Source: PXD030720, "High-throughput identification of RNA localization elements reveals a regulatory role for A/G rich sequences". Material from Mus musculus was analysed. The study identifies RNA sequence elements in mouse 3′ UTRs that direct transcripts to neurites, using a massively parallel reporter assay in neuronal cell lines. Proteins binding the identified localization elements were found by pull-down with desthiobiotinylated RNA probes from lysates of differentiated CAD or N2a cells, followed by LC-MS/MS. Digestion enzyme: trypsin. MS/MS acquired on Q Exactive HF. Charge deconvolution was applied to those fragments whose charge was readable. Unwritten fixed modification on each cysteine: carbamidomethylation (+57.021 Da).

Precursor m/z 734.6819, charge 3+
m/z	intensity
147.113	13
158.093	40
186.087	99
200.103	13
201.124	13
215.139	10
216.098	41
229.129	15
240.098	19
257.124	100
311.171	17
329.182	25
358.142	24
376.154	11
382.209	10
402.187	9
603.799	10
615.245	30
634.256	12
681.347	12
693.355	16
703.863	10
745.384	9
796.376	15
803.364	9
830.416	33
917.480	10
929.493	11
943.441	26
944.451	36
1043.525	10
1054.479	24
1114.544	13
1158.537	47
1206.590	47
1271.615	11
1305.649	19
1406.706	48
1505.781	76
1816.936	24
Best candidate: EVM(+15.99)QEVAQLSQFDEELYK
Posterior probability: 90%
Elemental formula: C96H148N22O35S; Theoretical neutral mass: 2201.0198 Da; Error: +1.8 ppm; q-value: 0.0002; Source protein: Serine--tRNA ligase, cytoplasmic (Sars1, P26638); Residues: 232-249
Annotated peaks: 147.113 (y(1)), 201.124 (a(2)), 311.171 (QLS-18 internal), 329.182 (QLS internal), 358.142 (b(3)-18), 376.154 (b(3)), 615.245 (b(5)-18), 681.347 (y(5)), 796.376 (y(6)), 803.364 (b(7)), 943.441 (y(7)), 1054.479 (y(8)-17), 1158.537 (y(9)), 1271.615 (y(10))